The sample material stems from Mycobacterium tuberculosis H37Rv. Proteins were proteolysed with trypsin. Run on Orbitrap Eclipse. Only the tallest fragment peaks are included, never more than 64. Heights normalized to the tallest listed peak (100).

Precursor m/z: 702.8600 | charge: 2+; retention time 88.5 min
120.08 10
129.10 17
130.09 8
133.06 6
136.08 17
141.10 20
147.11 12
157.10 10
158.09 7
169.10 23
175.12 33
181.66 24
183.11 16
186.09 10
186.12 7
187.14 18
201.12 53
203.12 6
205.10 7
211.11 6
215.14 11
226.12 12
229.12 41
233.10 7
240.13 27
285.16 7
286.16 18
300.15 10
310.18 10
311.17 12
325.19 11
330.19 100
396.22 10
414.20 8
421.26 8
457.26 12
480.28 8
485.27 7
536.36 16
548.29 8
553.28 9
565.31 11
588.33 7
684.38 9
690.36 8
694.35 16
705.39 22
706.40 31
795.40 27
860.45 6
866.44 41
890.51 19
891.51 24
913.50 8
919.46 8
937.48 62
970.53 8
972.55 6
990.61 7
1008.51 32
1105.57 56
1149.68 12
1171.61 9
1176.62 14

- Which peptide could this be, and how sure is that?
  EVAPAAATENYLR (firm)

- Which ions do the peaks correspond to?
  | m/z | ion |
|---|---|
| 136.08 | imm. Y |
| 141.10 | int AP-CO |
| 158.09 | y1-NH3 |
| 169.10 | int AP |
| 175.12 | y1 |
| 201.12 | a2 |
| 211.11 | b2-H2O |
| 229.12 | b2 |
| 240.13 | int APA |
| 300.15 | b3 |
| 311.17 | int APAA |
| 548.29 | y4-NH3 |
| 553.28 | y10 2+ |
| 565.31 | y4 |
| 694.35 | y5 |
| 795.40 | y6 |
| 866.44 | y7 |
| 919.46 | y8-H2O |
| 937.48 | y8 |
| 1008.51 | y9 |
| 1105.57 | y10 |

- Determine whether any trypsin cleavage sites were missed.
  Zero missed sites.